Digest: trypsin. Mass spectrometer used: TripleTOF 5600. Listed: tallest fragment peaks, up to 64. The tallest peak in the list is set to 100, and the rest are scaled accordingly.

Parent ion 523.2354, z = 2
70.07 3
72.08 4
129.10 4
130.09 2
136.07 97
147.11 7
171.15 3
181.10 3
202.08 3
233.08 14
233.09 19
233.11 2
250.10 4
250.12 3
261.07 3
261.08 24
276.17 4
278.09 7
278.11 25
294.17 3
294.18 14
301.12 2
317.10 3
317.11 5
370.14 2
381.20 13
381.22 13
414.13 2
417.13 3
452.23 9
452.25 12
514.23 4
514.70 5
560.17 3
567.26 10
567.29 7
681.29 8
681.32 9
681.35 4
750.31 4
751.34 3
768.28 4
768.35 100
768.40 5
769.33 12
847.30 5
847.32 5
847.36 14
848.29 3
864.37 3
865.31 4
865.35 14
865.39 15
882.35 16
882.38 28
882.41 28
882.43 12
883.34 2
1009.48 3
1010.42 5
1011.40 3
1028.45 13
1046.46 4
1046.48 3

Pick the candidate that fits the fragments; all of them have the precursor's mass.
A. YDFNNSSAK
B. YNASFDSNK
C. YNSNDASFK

YNSNDASFK (C).

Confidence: very strong
Annotation: 147.11 is y1, 294.18 is y2, 381.22 is y3, 452.25 is y4, 567.29 is y5, 681.32 is y6, 768.35 is y7, 882.41 is y8, 278.11 is b2, 130.09 is y1-NH3, 276.17 is y2-H2O, 751.34 is y7-NH3, 865.39 is y8-NH3, 261.08 is b2-NH3, 882.35 is b8-NH3, 250.12 is a2, 514.23 is p-H2O(2+), 301.12 is int. NDA, 317.11 is int. SND, 136.07 is Imm-Y